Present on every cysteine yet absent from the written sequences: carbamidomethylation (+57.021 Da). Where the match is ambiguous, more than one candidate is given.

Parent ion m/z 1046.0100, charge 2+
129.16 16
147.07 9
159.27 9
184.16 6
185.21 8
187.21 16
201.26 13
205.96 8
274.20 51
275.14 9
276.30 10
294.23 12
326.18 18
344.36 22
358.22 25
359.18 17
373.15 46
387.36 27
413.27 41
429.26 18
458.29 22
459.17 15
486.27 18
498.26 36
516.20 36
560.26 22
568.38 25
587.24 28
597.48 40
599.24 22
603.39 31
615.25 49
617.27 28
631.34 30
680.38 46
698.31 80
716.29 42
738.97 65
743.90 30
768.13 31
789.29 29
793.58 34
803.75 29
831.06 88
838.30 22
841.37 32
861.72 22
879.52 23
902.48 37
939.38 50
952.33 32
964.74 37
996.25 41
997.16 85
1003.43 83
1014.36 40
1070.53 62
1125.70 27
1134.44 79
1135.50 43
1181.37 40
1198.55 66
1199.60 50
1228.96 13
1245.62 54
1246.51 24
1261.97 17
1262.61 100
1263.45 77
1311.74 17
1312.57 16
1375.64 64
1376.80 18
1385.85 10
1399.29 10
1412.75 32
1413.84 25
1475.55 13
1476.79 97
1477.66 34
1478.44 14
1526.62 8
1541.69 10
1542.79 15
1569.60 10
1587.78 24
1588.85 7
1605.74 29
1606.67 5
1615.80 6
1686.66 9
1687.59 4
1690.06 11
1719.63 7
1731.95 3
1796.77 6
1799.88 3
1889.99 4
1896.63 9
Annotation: 129.16 y1-H2O; 147.07 y1; 187.21 b2; 276.30 y2; 373.15 b4; 413.27 y3; 458.29 a5; 486.27 b5; 560.26 y4; 587.24 a6; 615.25 b6; 631.34 y5; 698.31 b7-H2O; 716.29 b7; 738.97 y13++; 902.48 y8; 1003.43 y9; 1070.53 b10-H2O; 1134.44 y10; 1135.50 y10 13C; 1262.61 y11; 1263.45 y11 13C; 1375.64 y12; 1376.80 y12 13C; 1476.79 y13; 1477.66 y13 13C; 1587.78 y14-H2O; 1588.85 y14-H2O 13C; 1605.74 y14; 1606.67 y14 13C
Leading candidate: VSADLETIQMTASLAM(+15.99)HEK, very strong
Modified residues: oxidation on M16
Formula: C87H147N23O32S2
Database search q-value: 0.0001

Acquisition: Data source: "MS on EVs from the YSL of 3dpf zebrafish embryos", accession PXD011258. The sample was obtained from Danio rerio. Conditions of this sample: material: extracellular vesicles. Proteins were proteolysed with trypsin. The mass spectrometer used was LTQ Orbitrap, with HCD as the fragmentation method. The fragment scans are low resolution (about ±0.5 m/z).